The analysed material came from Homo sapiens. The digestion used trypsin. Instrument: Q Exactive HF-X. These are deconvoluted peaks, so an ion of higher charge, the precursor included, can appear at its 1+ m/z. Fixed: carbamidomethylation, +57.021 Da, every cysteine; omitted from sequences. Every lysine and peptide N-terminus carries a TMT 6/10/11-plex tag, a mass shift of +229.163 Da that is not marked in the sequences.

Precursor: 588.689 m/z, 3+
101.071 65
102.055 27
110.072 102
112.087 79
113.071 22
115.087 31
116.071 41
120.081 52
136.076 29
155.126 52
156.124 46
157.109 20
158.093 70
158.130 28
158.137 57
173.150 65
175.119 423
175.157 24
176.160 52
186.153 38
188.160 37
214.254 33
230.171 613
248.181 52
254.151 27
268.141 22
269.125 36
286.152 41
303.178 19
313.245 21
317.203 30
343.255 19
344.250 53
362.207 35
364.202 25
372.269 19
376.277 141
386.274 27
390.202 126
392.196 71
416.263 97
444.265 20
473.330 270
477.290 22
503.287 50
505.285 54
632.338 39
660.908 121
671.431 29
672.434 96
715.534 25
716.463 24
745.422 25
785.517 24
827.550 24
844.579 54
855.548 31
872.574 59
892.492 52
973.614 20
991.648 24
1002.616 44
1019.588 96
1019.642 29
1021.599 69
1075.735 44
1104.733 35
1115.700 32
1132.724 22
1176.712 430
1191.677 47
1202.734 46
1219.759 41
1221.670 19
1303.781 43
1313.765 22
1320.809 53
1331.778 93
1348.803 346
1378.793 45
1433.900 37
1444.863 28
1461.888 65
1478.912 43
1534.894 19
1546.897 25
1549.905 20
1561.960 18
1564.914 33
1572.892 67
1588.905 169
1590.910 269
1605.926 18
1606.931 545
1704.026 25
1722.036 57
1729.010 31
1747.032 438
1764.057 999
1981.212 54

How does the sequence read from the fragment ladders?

The precursor sits at m/z 588.689 with charge 3+, so the neutral mass is 1763.045 Da.

y ladder (C-terminus first), start = water + proton (19.018):
y1 175.119: +156.101 = R
y2 303.178: +128.059 = Q
y3 416.263: +113.085 = L/I
y5 632.338: +216.075 = a mass that would fit D + T, or E + S
y6 745.422: +113.084 = L/I
y7 892.492: +147.070 = F
y9 1378.793: +486.301 = a mass that would fit E + K(+229.16)
End of the y ladder to MH+: 385.26 = R with the terminal +229.16

b ions read from the N-terminal end; the starting point is a proton (1.007):
b1 386.274: +385.267 = R with the terminal +229.16
b3 872.574: +486.300 = a mass that would fit E + K(+229.16)
b4 1019.642: +147.068 = F
b5 1132.724: +113.082 = L/I
b6 1219.759: +87.035 = S
b7 1348.803: +129.044 = E
b8 1461.888: +113.085 = L/I
From the final b ion to the whole peptide (MH+ minus water): 284.15 = a mass that would fit Q + R

The steps fix R<gap 486.300>FLSELQR, where a mass stands for residues that they leave open. Read L as L or I.

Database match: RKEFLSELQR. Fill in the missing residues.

K(tmt)E weighs 486.300, for the gap of 486.300.
Its calculated mass is 1763.046 Da, and the precursor gives 1763.045.

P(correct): 99%
Matched peaks: 101.071 is immonium Q | 102.055 is immonium E | 112.087 is immonium R-NH3 | 120.081 is immonium F | 157.109 is y1-H2O | 158.093 is y1-NH3 | 175.119 is y1 | 230.171 is whole tag | 286.152 is y2-NH3 | 303.178 is y2 | 372.269 is b2^2 | 386.274 is b1 | 390.202 is internal EFL | 416.263 is y3 | 632.338 is y5 | 715.534 is a2 | 745.422 is y6 | 844.579 is a3 | 855.548 is b3-NH3 | 872.574 is b3 | 892.492 is y7 | 991.648 is a4 | 1002.616 is b4-NH3 | 1019.642 is b4 | 1104.733 is a5 | 1115.700 is b5-NH3 | 1132.724 is b5 | 1202.734 is b6-NH3 | 1219.759 is b6 | 1320.809 is a7 | 1331.778 is b7-NH3 | 1348.803 is b7 | 1378.793 is y9 | 1433.900 is a8 | 1444.863 is b8-NH3 | 1461.888 is b8 | 1764.057 is prec